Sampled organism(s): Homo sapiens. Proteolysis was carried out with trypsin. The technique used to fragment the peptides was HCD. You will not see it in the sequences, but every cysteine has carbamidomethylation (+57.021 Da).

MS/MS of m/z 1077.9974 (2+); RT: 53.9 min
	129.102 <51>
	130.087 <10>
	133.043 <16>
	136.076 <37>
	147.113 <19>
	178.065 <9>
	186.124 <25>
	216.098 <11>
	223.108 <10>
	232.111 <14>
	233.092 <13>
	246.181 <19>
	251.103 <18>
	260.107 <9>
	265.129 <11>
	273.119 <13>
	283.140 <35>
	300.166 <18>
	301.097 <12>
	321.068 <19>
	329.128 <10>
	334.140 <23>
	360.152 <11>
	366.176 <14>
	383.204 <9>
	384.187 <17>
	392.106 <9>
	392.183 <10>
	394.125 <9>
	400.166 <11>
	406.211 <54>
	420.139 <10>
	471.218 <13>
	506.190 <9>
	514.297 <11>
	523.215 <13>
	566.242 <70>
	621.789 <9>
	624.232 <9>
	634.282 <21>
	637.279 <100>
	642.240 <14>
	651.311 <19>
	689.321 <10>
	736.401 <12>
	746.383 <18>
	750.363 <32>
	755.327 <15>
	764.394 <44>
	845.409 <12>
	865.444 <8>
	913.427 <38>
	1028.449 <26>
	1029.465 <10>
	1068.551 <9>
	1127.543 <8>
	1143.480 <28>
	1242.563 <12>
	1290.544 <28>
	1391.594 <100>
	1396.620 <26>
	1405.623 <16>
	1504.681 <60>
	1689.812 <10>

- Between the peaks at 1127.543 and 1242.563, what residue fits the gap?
  A gap of 115.020 fits aspartate (D), residue mass 115.027.

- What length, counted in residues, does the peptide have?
  The peptide is 18 residues long.

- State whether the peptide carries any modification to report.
  None.

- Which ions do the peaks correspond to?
  129.102 = y1-H2O | 130.087 = y1-NH3 | 133.043 = imm C(cam) | 136.076 = imm Y | 147.113 = y1 | 186.124 = internal GK | 216.098 = internal TN | 223.108 = a2 | 232.111 = internal CV-CO | 233.092 = b2-H2O | 246.181 = y2 | 251.103 = b2 | 260.107 = internal CV | 273.119 = internal TNG | 300.166 = internal NGK | 321.068 = internal CC | 334.140 = b3-H2O | 360.152 = internal STNG | 392.106 = internal ACC | 392.183 = internal DYI | 394.125 = internal DDY | 406.211 = y3 | 420.139 = internal CCV | 506.190 = b5-NH3 | 523.215 = b5 | 566.242 = y4 | 621.789 = b11^2 | 634.282 = b6-NH3 | 637.279 = y5 | 651.311 = b6 | 736.401 = a7 | 746.383 = b7-H2O | 750.363 = y6 | 764.394 = b7 | 845.409 = y14^2 | 865.444 = b8 | 913.427 = y7 | 1028.449 = y8 | 1127.543 = b10 | 1143.480 = y9 | 1242.563 = b11 | 1290.544 = y10 | 1391.594 = y11 | 1405.623 = b12 | 1504.681 = y12 | 1689.812 = y14

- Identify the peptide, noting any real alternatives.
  {"YSTNGKITFDDYIACCVK": "near certain"}

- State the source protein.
  Sorcin (SRI, P30626), residues 148 to 165.

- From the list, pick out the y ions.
  y1, y2, y3, y4, y5, y6, y7, y8, y9, y10, y11, y12 and y14.